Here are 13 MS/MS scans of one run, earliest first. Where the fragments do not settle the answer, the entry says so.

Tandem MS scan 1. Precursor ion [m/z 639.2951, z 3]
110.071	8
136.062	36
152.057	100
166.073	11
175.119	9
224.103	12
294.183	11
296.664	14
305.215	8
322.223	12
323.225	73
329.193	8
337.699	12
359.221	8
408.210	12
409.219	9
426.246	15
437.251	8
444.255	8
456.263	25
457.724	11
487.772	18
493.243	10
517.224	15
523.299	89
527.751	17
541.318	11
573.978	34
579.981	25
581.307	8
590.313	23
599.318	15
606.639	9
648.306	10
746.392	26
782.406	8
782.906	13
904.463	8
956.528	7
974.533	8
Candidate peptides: {"[TMTpro]-RGS[Phospho]SAAASPGS[Phospho]PPPGR": "80%", "[TMTpro]-RGSS[Phospho]AAASPGS[Phospho]PPPGR": "20%"}
Source protein: Serine/threonine-protein kinase 32C (STK32C, Q86UX6)
Fragment annotation for the first candidate:
175.119	y1
294.183	b3-H3PO4^2+
296.664	y6-H3PO4^2+
305.215	tag ion
329.193	y3
337.699	b4-H3PO4^2+
409.219	y4-NH3
426.246	y4
444.255	b7-H3PO4^2+
457.724	b6^2+
487.772	b8-H3PO4^2+
493.243	b7^2+
523.299	y5
527.751	b8-H2O^2+
606.639	parent-H3PO4^3+
648.306	b11-H3PO4^2+
746.392	y8-H3PO4
904.463	y10-H3PO4
974.533	b8-H3PO4

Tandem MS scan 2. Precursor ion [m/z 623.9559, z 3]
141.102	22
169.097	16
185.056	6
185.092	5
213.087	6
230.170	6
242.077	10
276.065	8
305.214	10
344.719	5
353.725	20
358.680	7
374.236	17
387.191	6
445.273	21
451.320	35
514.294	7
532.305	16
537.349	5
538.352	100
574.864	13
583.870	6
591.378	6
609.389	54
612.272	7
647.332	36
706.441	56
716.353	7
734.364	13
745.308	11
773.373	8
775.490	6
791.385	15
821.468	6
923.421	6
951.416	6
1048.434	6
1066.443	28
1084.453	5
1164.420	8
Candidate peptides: {"[TMTpro]-S[Phospho]ASDSGC[Carbamidomethyl]DPASK[TMTpro]": "98%"}
Modifications: a TMTpro tag on the N-terminus, phosphorylation on S1, carbamidomethylation on C7 and a TMTpro tag on K12 | Bonds covered: 6 of 11 | Source protein: Lysine-specific demethylase 3B (KDM3B, Q7LBC6)
Fragment annotation:
141.102	int(PA-CO)
169.097	int(PA)
185.092	int(DP-CO)
213.087	int(DP)
276.065	int(C[Carbamidomethyl]D)
305.214	tag ion
344.719	y4-H2O^2+
353.725	y4^2+
445.273	b2-H3PO4
451.320	y1
532.305	b3-H3PO4
538.352	y2
591.378	y3-H2O
609.389	y3
612.272	b3-H2O
647.332	b4-H3PO4
706.441	y4
734.364	b5-H3PO4
745.308	b4
791.385	b6-H3PO4
821.468	y5
951.416	b7-H3PO4
1066.443	b8-H3PO4
1164.420	b8

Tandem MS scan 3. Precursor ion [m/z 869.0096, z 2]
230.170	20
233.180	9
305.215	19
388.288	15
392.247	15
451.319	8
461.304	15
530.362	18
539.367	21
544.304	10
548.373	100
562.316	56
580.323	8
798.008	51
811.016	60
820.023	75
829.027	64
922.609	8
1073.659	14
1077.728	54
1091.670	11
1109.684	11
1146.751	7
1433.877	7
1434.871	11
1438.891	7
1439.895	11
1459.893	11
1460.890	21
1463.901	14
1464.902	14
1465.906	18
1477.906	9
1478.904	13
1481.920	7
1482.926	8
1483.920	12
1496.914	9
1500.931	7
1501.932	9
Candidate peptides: {"[TMTpro]-STS[Phospho]PK[TMTpro]PK[TMTpro]": "98%"}
Modifications: a TMTpro tag on the N-terminus, phosphorylation on S3, a TMTpro tag on K5 and a TMTpro tag on K7 | Bonds covered: 4 of 6 | Source protein: E3 ubiquitin-protein ligase MYCBP2 (MYCBP2, O75592)
Fragment annotation:
305.215	tag ion
392.247	b1
451.319	y1
530.362	y2-H2O
539.367	y4^2+
548.373	y2
562.316	b3-H3PO4
820.023	parent-H3PO4^2+
1077.728	y4
1091.670	b5-H3PO4
1146.751	y5-H3PO4

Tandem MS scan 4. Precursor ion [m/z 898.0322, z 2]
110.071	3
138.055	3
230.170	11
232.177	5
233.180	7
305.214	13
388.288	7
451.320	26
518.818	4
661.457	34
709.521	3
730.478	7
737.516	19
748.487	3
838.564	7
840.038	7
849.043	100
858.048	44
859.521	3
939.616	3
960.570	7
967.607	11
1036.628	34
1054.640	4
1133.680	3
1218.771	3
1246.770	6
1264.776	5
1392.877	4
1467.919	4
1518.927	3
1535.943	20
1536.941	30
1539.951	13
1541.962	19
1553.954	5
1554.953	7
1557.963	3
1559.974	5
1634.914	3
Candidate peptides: {"[TMTpro]-K[TMTpro]TES[Phospho]PIK[TMTpro]": "99%"}
Modifications: a TMTpro tag on the N-terminus, a TMTpro tag on K1, phosphorylation on S4 and a TMTpro tag on K7 | Bonds covered: 5 of 6 | Source protein: ATPase MORC2 (MORC2, Q9Y6X9)
Fragment annotation:
305.214	tag ion
451.320	y1
518.818	b4-H3PO4^2+
661.457	y3
709.521	a1
730.478	y4-H3PO4
737.516	b1
838.564	b2
849.043	parent-H3PO4^2+
859.521	y5-H3PO4
939.616	a3
960.570	y6-H3PO4
967.607	b3
1036.628	b4-H3PO4
1133.680	b5-H3PO4
1246.770	b6-H3PO4

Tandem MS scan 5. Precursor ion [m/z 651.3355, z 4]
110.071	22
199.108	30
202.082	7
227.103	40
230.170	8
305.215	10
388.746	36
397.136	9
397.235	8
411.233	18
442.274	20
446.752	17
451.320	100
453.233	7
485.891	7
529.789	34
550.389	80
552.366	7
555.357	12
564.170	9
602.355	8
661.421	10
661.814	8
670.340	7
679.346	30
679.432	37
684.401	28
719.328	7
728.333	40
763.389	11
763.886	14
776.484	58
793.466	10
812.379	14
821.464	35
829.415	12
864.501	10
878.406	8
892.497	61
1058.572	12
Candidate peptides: {"[TMTpro]-HLEHAPS[Phospho]PSDVSNAPEVK[TMTpro]": "98%"}
Modifications: a TMTpro tag on the N-terminus, phosphorylation on S7 and a TMTpro tag on K18 | Bonds covered: 11 of 17 | Source protein: Lysine-specific demethylase 3A (KDM3A, Q9Y4C1)
Fragment annotation:
110.071	H immonium
199.108	int(PE-CO)
202.082	int(SN)
227.103	int(PE)
305.215	tag ion
388.746	y4^2+
411.233	b4^2+
442.274	b1
446.752	b5^2+
451.320	y1
485.891	b10^3+
529.789	b7-H3PO4^2+
550.389	y2
555.357	b2
564.170	int(PS[Phospho]PSD)
661.421	y3-H2O
661.814	b9-H2O^2+
679.346	b10-H3PO4^2+
679.432	y3
684.401	b3
719.328	b10-H2O^2+
728.333	b10^2+
776.484	y4
793.466	a4
812.379	b12-H2O^2+
821.464	b4
829.415	b13-H3PO4^2+
864.501	a5
878.406	b13^2+
892.497	b5
1058.572	b7-H3PO4

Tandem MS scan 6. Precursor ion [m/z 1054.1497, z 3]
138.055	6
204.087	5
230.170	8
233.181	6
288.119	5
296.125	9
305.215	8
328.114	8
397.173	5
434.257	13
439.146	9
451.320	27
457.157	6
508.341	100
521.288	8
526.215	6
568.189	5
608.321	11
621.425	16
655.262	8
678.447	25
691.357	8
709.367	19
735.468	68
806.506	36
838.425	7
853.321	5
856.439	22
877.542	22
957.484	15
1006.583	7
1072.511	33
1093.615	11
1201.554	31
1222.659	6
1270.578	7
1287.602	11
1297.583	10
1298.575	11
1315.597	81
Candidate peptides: {"[TMTpro]-ESSTFTDENPS[Phospho]ETEESEAAGGIGK[TMTpro]": "70%", "[TMTpro]-ESSTFTDENPSET[Phospho]EESEAAGGIGK[TMTpro]": "25%"}
Source protein: Isoform 3 of Ligand-dependent corepressor (LCOR, Q96JN0-3)
Fragment annotation for the first candidate:
288.119	int(SEA)
305.215	tag ion
434.257	b1
451.320	y1
508.341	y2
521.288	b2
608.321	b3
621.425	y3
678.447	y4
691.357	b4-H2O
709.367	b4
735.468	y5
806.506	y6
838.425	b5-H2O
856.439	b5
877.542	y7
957.484	b6
1006.583	y8
1072.511	b7
1093.615	y9
1201.554	b8
1222.659	y10
1287.602	a9
1297.583	b9-H2O
1298.575	b9-NH3
1315.597	b9

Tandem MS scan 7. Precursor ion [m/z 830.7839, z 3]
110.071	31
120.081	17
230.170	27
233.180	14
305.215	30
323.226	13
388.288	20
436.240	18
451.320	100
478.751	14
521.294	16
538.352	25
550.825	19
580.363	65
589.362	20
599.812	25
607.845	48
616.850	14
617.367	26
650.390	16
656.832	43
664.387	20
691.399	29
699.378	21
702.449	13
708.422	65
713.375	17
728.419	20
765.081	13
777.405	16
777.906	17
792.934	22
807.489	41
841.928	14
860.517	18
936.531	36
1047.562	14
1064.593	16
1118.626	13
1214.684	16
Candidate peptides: {"[TMTpro]-RS[Phospho]SAIGIENIQEVQEK[TMTpro] selected as M+1": "90%"}
Modifications: a TMTpro tag on the N-terminus, phosphorylation on S2 and a TMTpro tag on K16 | Bonds covered: 9 of 15
Fragment annotation:
305.215	tag ion
451.320	y1
478.751	b6^2+
550.825	b8-H3PO4^2+
580.363	y2
599.812	b8^2+
607.845	b9-H3PO4^2+
617.367	b3-H3PO4
656.832	b9^2+
664.387	b10-H3PO4^2+
691.399	y3-NH3
708.422	y3
713.375	b10^2+
728.419	b11-H3PO4^2+
777.405	b11^2+
777.906	b11^2+ M+1
792.934	b12-H3PO4^2+
807.489	y4
841.928	b12^2+
936.531	y5
1047.562	y6-NH3
1064.593	y6
1214.684	b9-H3PO4

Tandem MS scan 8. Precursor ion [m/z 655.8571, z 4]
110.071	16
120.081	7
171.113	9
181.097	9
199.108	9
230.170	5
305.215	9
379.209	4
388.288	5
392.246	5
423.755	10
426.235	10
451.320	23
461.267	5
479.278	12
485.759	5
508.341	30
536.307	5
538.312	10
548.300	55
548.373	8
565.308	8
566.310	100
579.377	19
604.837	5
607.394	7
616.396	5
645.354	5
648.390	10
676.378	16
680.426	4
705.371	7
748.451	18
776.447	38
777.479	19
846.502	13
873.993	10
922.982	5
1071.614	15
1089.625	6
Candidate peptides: {"[TMTpro]-SSSPLPTVQLHPQS[Phospho]PTAGK[TMTpro]": "99%"}
Modifications: a TMTpro tag on the N-terminus, phosphorylation on S14 and a TMTpro tag on K19 | Bonds covered: 9 of 18 | Source protein: Protocadherin-7 (PCDH7, O60245)
Fragment annotation:
110.071	H immonium
171.113	int(PT-CO)
181.097	int(PT-H2O)
199.108	int(PT)
305.215	tag ion
379.209	int(QLH)
392.246	b1
423.755	y6-H3PO4^2+
426.235	int(PTVQ)
451.320	y1
461.267	b2-H2O
479.278	b2
508.341	y2
536.307	y8-H3PO4^2+
538.312	a3
548.300	b3-H2O
566.310	b3
579.377	y3
604.837	y9-H3PO4^2+
645.354	b4-H2O
676.378	int(PTVQLH)
680.426	y4
748.451	a5
776.447	b5
777.479	y5
846.502	y6-H3PO4
873.993	y14-H3PO4^2+
922.982	y14^2+
1071.614	y8-H3PO4

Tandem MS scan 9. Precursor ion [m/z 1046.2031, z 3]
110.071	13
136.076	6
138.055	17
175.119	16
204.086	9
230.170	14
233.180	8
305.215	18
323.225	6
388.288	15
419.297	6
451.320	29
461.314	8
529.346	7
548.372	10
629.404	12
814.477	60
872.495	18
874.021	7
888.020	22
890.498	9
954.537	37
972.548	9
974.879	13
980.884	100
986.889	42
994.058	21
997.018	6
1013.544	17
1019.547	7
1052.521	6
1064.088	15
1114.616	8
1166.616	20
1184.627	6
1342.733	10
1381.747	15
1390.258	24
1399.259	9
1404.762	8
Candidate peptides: {"[TMTpro]-RVS[Phospho]QDLEVEK[TMTpro]PDAS[Phospho]PTSLQLR": "98%"}
Modifications: a TMTpro tag on the N-terminus, phosphorylation on S3, a TMTpro tag on K10 and phosphorylation on S14 | Bonds covered: 5 of 20 | Source protein: SAM and SH3 domain-containing protein 1 (SASH1, O94885)
Fragment annotation:
175.119	y1
305.215	tag ion
461.314	b1
529.346	y4
629.404	b3-H3PO4
814.477	y7
872.495	b5-H3PO4
888.020	b10-H3PO4^2+
954.537	y9-H3PO4
994.058	b12-H3PO4^2+
1013.544	parent-H3PO4^3+
1052.521	y9
1114.616	b7-H3PO4
1166.616	y11-H3PO4
1342.733	b9-H3PO4

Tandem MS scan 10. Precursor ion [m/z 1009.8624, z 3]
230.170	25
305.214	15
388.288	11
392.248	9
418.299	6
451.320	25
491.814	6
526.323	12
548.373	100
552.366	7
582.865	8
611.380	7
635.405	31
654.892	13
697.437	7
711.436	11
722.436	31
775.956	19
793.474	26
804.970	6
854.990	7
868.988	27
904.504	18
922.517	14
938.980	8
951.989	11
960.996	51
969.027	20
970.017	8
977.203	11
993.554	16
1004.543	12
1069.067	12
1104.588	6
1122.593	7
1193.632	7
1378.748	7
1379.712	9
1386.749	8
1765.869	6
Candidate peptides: {"[TMTpro]-SSK[TMTpro]AS[Phospho]LGSLEGEAEAEASSPK[TMTpro]": "85%", "[TMTpro]-SS[Phospho]K[TMTpro]ASLGSLEGEAEAEASSPK[TMTpro]": "10%"}
Modifications: a TMTpro tag on the N-terminus, a TMTpro tag on K3, phosphorylation on S5 and a TMTpro tag on K21 | Bonds covered: 12 of 20 | Source protein: Neuroblast differentiation-associated protein AHNAK (AHNAK, Q09666)
Fragment annotation for the first candidate:
305.214	tag ion
392.248	b1
451.320	y1
491.814	b4^2+
526.323	b5-H3PO4^2+
548.373	y2
582.865	b6-H3PO4^2+
611.380	b7-H3PO4^2+
635.405	y3
654.892	b8-H3PO4^2+
711.436	b9-H3PO4^2+
722.436	y4
775.956	b10-H3PO4^2+
793.474	y5
868.988	b12-H3PO4^2+
904.504	y6-H2O
922.517	y6
969.027	b14-H3PO4^2+
977.203	parent-H3PO4^3+
993.554	y7
1004.543	b15-H3PO4^2+
1069.067	b16-H3PO4^2+
1104.588	y8-H2O
1122.593	y8
1193.632	y9
1765.869	y15

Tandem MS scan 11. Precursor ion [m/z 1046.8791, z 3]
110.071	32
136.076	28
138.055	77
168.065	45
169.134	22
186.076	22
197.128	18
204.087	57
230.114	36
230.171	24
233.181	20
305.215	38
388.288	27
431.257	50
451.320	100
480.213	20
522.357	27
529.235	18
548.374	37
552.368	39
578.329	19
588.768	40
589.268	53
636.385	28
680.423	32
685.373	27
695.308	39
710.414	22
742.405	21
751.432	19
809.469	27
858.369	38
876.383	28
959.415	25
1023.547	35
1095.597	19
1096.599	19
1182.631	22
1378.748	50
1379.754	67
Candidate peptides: {"[TMTpro]-GS[Phospho]PSYTQASLGLLTPVSGTQEQTK[TMTpro]": "90%"}
Modifications: a TMTpro tag on the N-terminus, phosphorylation on S2 and a TMTpro tag on K24 | Bonds covered: 9 of 23 | Source protein: Zinc finger transcription factor Trps1 (TRPS1, Q9UHF7)
Fragment annotation:
136.076	Y immonium
305.215	tag ion
431.257	b2-H3PO4
451.320	y1
529.235	b2
552.368	y2
680.423	y3
695.308	b4-H2O
809.469	y4
858.369	b5-H2O
876.383	b5
959.415	b6-H2O
1095.597	y7
1096.599	y7 M+1
1182.631	y8
1378.748	y10
1379.754	y10 M+1

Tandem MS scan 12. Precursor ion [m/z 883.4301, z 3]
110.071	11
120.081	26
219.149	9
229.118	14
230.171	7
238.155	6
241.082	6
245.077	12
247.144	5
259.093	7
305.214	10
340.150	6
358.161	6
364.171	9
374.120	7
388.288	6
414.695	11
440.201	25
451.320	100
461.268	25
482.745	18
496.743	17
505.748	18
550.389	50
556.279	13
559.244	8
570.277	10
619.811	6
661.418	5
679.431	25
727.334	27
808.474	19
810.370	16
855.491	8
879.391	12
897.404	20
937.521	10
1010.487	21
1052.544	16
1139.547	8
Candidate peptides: {"[TMTpro]-SS[Phospho]PATS[Phospho]LFVELDEEEVK[TMTpro]": "65%", "[TMTpro]-SS[Phospho]PAT[Phospho]SLFVELDEEEVK[TMTpro]": "15%", "[TMTpro]-S[Phospho]SPATS[Phospho]LFVELDEEEVK[TMTpro]": "10%"}
Source protein: Bcl-2-like protein 13 (BCL2L13, Q9BXK5)
Fragment annotation for the first candidate:
120.081	F immonium
219.149	int(FV-CO)
229.118	int(VE)
241.082	int(EE-H2O)
245.077	int(DE)
247.144	int(FV)
259.093	int(EE)
305.214	tag ion
340.150	int(ELD-H2O)
358.161	int(ELD)
374.120	int(DEE)
451.320	y1
461.268	b2-H3PO4
550.389	y2
559.244	b2
661.418	y3-H2O
679.431	y3
727.334	b4
808.474	y4
810.370	b5-H2O
897.404	b6-H3PO4
937.521	y5
1010.487	b7-H3PO4
1052.544	y6

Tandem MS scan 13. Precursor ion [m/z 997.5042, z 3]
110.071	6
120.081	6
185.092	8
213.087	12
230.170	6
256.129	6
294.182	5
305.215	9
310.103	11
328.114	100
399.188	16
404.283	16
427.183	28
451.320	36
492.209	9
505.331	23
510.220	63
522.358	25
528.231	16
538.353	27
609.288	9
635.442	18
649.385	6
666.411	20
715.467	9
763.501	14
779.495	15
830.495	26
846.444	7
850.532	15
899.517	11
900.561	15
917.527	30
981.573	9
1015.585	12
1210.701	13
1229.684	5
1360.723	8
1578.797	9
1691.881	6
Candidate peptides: {"[TMTpro]-VTPIDSPPVWS[Phospho]PEGYMALQSK[TMTpro]": "85%"}
Modifications: a TMTpro tag on the N-terminus, phosphorylation on S11 and a TMTpro tag on K21 | Bonds covered: 12 of 20 | Source protein: Protein PRRC2B (PRRC2B, Q5JSZ5)
Fragment annotation:
294.182	int(PPV)
305.215	tag ion
404.283	b1
451.320	y1
505.331	b2
538.353	y2
649.385	y3-NH3
666.411	y3
715.467	b4
779.495	y4
830.495	b5
850.532	y5
899.517	b6-H2O
917.527	b6
981.573	y6
1210.701	b9

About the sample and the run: The sample was prepared from Homo sapiens. Recorded for this sample: strain: HEC-50B; material: cells; time: 12 days culture; extract: phosphopeptides (Fe-NTA enrichment); mixed conditions: wild type and MAPK14 knockout, 2D monolayer and 3D spheroid; fraction: 4. The peptides come from proteins digested with trypsin. Instrument: Orbitrap Exploris 480 (fragmentation by HCD).